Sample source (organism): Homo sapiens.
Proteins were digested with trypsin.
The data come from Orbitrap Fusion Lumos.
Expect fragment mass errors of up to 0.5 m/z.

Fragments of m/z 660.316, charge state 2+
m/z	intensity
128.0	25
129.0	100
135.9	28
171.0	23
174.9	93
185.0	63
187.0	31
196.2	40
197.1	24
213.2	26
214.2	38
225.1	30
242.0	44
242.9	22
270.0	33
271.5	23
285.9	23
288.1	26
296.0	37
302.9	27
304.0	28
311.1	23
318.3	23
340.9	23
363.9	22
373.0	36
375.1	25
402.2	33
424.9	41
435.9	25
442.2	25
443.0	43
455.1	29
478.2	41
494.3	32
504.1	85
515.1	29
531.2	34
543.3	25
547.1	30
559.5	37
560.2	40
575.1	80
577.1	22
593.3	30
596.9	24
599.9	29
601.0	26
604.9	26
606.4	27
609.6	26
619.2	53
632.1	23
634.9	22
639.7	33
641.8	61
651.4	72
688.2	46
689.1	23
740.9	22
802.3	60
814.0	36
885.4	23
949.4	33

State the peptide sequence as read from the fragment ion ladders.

For the precursor at m/z 660.316 in charge state 2+, the neutral mass is 1318.617 Da.

y ions read from the C-terminal end; the starting point is water plus a proton (19.018):
y1 174.9: +155.9 = R
y2 304.0: +129.1 = E
y3 375.1: +71.1 = A
y4 504.1: +129.0 = E
y5 575.1: +71.0 = A
y6 688.2: +113.1 = L/I
y7 802.3: +114.1 = N
y8 949.4: +147.1 = maybe F, or M(+15.99)
Going from the last y ion to the whole peptide (MH+): 370.2 = a gap, left open

b ladder, read from the N-terminal end, beginning with a proton (1.007):
b2 242.0: +241.0 = maybe K/Q + L/I; order not shown
b? 632.1: +390.1 = a gap, left open

Across the two ladders, b 242.0 to the complement of y 949.4: 129.2 = E

Together the steps give [241.0 Da]E[147.1 Da]NLAEAER, with each open stretch written as its mass. Each L may be isoleucine.

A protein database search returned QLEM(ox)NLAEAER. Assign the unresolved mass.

- QL: calculated 241.143, observed 241.0
- M(ox): calculated 147.035, observed 147.1
Its calculated mass is 1318.619 Da, and the precursor gives 1318.617.

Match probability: 0.99
Identified fragments:
m/z 174.9: y1 +R
m/z 304.0: y2 +E
m/z 375.1: y3 +A
m/z 504.1: y4 +E
m/z 575.1: y5 +A
m/z 288.1: y5^2+
m/z 688.2: y6 +L
m/z 802.3: y7 +N
m/z 949.4: y8 +M(ox)
m/z 242.0: b2 +QL
m/z 632.1: b5 +EM(ox)N
m/z 214.2: a2
m/z 651.4: parent-18^2+
m/z 689.1: y6 isotope